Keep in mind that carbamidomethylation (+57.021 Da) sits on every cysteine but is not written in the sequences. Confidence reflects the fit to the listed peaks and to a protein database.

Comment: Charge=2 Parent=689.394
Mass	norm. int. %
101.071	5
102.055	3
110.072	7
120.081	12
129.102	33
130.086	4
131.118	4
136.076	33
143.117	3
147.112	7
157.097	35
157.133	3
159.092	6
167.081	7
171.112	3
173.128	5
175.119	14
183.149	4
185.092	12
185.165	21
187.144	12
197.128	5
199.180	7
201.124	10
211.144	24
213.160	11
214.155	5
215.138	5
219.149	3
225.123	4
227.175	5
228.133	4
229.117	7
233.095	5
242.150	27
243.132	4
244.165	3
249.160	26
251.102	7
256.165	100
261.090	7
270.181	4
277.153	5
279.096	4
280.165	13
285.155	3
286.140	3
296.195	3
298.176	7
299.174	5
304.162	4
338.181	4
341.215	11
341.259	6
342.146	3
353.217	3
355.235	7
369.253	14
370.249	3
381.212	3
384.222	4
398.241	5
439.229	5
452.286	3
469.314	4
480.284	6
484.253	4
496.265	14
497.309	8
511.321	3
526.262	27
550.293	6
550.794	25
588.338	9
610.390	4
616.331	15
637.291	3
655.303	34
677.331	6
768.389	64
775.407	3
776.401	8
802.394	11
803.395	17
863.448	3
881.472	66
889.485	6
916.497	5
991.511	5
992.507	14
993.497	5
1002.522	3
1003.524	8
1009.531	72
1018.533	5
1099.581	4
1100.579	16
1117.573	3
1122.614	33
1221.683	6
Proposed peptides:
1) GVVIQILESTYR (prob. 0.99)
Elemental formula: C62H104N16O19 | Theoretical neutral mass: 1376.7664 Da | Share of listed intensity explained: 62% | Bond coverage: 10 of 11 | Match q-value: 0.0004 | Protein: Calcium-binding mitochondrial carrier protein Aralar1 (PSYICH_LOCUS9443, A0A9P0GAA9) | Organism: Psylliodes chrysocephalus
Ion assignments: imm. Q at 101.071 | imm. E at 102.055 | a2+ at 129.102 | imm. Y at 136.076 | b2+ at 157.097 | y1+ at 175.119 | internal VI-CO at 185.165 | internal IL-CO at 199.180 | internal VI at 213.160 | internal IQ-CO at 214.155 | internal LE-CO at 215.138 | internal LE-H2O at 225.123 | internal IL at 227.175 | internal IQ at 242.150 | internal LE at 243.132 | b3+ at 256.165 | y2+ at 338.181 | internal VIQ at 341.215 | internal IQI at 355.235 | b4+ at 369.253 | y3+ at 439.229 | a5+ at 469.314 | b5-NH3+ at 480.284 | y8-H2O++ at 496.265 | b5+ at 497.309 | y4+ at 526.262 | b6+ at 610.390 | y5-H2O+ at 637.291 | y5+ at 655.303 | y6+ at 768.389 | y7+ at 881.472 | y8-H2O+ at 991.511 | y8-NH3+ at 992.507 | y8+ at 1009.531 | y9+ at 1122.614 | y10+ at 1221.683

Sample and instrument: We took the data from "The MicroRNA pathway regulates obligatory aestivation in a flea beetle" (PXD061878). The sample comes from Psylliodes chrysocephalus. Sample details: material: whole body, adult females (pool of 4). The protein sample was treated with trypsin for digestion. Instrument: Q Exactive, HCD.